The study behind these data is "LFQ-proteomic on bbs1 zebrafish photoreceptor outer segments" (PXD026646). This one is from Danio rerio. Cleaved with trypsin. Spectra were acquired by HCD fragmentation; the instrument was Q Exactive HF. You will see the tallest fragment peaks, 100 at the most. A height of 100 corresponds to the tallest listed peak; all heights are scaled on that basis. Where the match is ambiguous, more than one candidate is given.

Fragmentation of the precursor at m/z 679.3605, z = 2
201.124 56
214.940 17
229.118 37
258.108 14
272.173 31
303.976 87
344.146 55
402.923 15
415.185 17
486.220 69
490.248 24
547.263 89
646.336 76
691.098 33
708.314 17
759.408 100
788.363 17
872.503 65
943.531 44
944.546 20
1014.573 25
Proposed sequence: DLDAAILVGSMPR - 99%
Mass error: -0.5 ppm
Bonds covered: 9 of 12
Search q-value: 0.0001
Measured neutral mass: 1356.706 Da
Order taken from the database: D1-L2, S10-M11, P12-R13
Fragment assignments: 201.124: a2, 229.118: b2, 258.108: internal DAA, 272.173: y2, 344.146: b3, 415.185: b4, 486.220: b5, 490.248: y4, 547.263: y5, 646.336: y6, 759.408: y7, 872.503: y8, 943.531: y9, 1014.573: y10